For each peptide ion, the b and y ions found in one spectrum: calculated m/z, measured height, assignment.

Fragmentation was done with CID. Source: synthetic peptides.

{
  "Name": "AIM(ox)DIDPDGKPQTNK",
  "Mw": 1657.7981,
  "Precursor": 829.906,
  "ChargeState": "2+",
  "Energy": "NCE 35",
  "mzs": [984.511, 587.315, 675.302, 1099.538, 772.431, 737.846, 447.191, 560.275, 887.458, 1072.498, 794.388, 1212.622, 1327.649, 332.164, 606.815, 944.403, 362.203, 492.759, 664.328, 715.410, 756.854, 1512.700, 1297.609, 1398.657],
  "intensities": [100, 36, 34, 32, 31, 20, 16, 15, 9, 9, 7, 7, 5, 4, 4, 4, 3, 3, 3, 3, 3, 3, 1, 1],
  "annotation": ["y9", "y5", "b6", "y10", "y7", "y13^2", "b4", "b5", "y8", "b10", "y14^2", "y11", "y12", "b3", "y11^2", "b9", "y3", "y9^2", "y12^2", "y6", "b14^2", "b14", "b12", "b13"]
}

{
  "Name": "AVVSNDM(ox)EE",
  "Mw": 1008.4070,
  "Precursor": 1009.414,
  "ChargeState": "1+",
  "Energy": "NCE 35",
  "mzs": [740.240, 839.309, 862.361, 653.208, 733.319, 586.283, 424.138, 539.165, 471.256],
  "intensities": [100, 62, 44, 13, 13, 10, 9, 9, 1],
  "annotation": ["y6", "y7", "b8", "y5", "b7", "b6", "y3", "y4", "b5"]
}

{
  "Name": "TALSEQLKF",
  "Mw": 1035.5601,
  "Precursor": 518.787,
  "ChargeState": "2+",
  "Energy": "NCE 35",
  "mzs": [436.248, 871.488, 864.483, 743.393, 751.398, 432.745, 166.086, 294.181, 173.092, 664.366, 502.251, 286.176, 630.309, 407.265, 373.208, 535.324, 268.166, 468.263, 935.520],
  "intensities": [100, 98, 84, 69, 66, 38, 33, 28, 19, 18, 14, 11, 10, 8, 7, 7, 5, 3, 2],
  "annotation": ["b8^2", "b8", "y7", "b7", "y6", "y7^2", "y1", "y2", "b2", "y5", "b5", "b3", "b6", "y3", "b4", "y4", "y4^2", "y8^2", "y8"]
}

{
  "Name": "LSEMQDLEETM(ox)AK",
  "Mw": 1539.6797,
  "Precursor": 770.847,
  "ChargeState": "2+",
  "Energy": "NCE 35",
  "mzs": [952.429, 724.318, 595.276, 1080.488, 837.402, 466.233, 1211.528, 704.292, 589.265, 817.376, 670.789, 946.419, 461.206, 1075.461, 365.185, 714.305, 330.166, 606.268, 1340.571, 1323.544, 1176.509, 1394.581, 476.718, 1427.603, 218.150],
  "intensities": [100, 95, 61, 60, 46, 44, 31, 25, 23, 23, 22, 18, 16, 16, 15, 15, 14, 12, 11, 9, 7, 7, 3, 2, 1],
  "annotation": ["y8", "y6", "y5", "y9", "y7", "y4", "y10", "b6", "b5", "b7", "y11^2", "b8", "b4", "b9", "y3", "y12^2", "b3", "y10^2", "y11", "b11", "b10", "b12", "y8^2", "y12", "y2"]
}

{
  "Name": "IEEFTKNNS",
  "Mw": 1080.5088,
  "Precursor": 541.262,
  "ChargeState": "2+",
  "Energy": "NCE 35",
  "mzs": [839.389, 243.134, 519.245, 488.740, 710.347, 563.278, 372.177, 462.231, 620.293, 484.720, 748.388, 862.430, 334.136, 355.677, 420.198, 968.432, 220.093],
  "intensities": [100, 66, 51, 45, 38, 28, 24, 22, 11, 9, 7, 7, 4, 4, 4, 4, 1],
  "annotation": ["y7", "b2", "b4", "b8^2", "y6", "y5", "b3", "y4", "b5", "y8^2", "b6", "b7", "y3", "y6^2", "y7^2", "y8", "y2"]
}

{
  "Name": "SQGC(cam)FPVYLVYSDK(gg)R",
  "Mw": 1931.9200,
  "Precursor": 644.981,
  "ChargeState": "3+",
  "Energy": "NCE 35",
  "mzs": [859.422, 782.379, 939.403, 619.316, 417.257, 677.271, 750.896, 216.098, 532.284, 580.218, 830.911, 881.448, 1052.487, 391.693, 579.301, 628.835, 1151.555, 433.150, 441.227, 497.769, 776.340, 994.532, 273.119, 879.911, 923.451],
  "intensities": [100, 22, 19, 14, 12, 9, 7, 6, 6, 6, 6, 5, 5, 4, 4, 4, 4, 3, 3, 3, 3, 2, 1, 1, 1],
  "annotation": ["y13^2", "y5", "b8", "y4", "y2", "b6", "y11^2", "b2", "y3", "b5", "y12^2", "y6", "b9", "y5^2", "y8^2", "y9^2", "b10", "b4", "y6^2", "y7^2", "b7", "y7", "b3", "b14^2", "y14^2"]
}

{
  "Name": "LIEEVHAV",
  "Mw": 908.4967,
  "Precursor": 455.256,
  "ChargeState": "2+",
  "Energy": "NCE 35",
  "mzs": [683.336, 227.175, 554.293, 396.716, 425.251, 356.218, 326.182, 796.420, 342.172, 485.261, 792.425, 398.714, 584.329, 721.388],
  "intensities": [100, 31, 10, 5, 5, 4, 3, 3, 2, 2, 2, 1, 1, 1],
  "annotation": ["y6", "b2", "y5", "b7^2", "y4", "b3", "y3", "y7", "y6^2", "b4", "b7", "y7^2", "b5", "b6"]
}

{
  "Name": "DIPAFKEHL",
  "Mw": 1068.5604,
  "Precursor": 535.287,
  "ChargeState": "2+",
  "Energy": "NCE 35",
  "mzs": [421.232, 841.457, 477.774, 469.740, 673.367, 526.298, 744.404, 229.118],
  "intensities": [100, 13, 9, 4, 4, 2, 2, 1],
  "annotation": ["y7^2", "y7", "y8^2", "b8^2", "y5", "y4", "y6", "b2"]
}

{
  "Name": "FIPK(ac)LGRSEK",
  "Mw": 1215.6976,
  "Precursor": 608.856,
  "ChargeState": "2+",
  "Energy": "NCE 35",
  "mzs": [478.780, 956.552, 576.310, 689.394, 345.201, 1070.599, 261.160],
  "intensities": [100, 23, 4, 4, 3, 3, 2],
  "annotation": ["y8^2", "y8", "y5", "y6", "y6^2", "b9", "b2"]
}

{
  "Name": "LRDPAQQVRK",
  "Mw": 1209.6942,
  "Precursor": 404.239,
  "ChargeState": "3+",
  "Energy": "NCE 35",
  "mzs": [413.748, 385.219, 530.341, 553.309, 341.188, 482.272, 658.399, 532.802, 277.158, 303.214, 681.368, 329.703, 471.262, 147.113, 241.640, 265.674, 270.192, 365.222, 405.217, 729.437, 549.312],
  "intensities": [100, 82, 29, 23, 14, 10, 10, 8, 6, 5, 5, 4, 3, 2, 2, 2, 2, 2, 2, 2, 1],
  "annotation": ["y7^2", "b3", "y4", "b5", "b6^2", "b4", "y5", "b9^2", "b5^2", "y2", "b6", "y5^2", "y8^2", "y1", "b4^2", "y4^2", "b2", "y6^2", "b7^2", "y6", "y9^2"]
}

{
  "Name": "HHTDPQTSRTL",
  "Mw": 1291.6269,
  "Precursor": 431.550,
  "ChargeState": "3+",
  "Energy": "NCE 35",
  "mzs": [491.200, 401.725, 358.659, 577.330, 476.283, 409.183, 578.291, 246.104, 289.169, 275.125, 581.273, 716.311, 353.198, 389.251],
  "intensities": [100, 97, 72, 61, 31, 22, 17, 11, 11, 8, 6, 6, 3, 3],
  "annotation": ["b4", "y7^2", "b6^2", "y5", "y4", "b7^2", "y10^2", "b4^2", "y5^2", "b2", "b10^2", "b6", "y6^2", "y3"]
}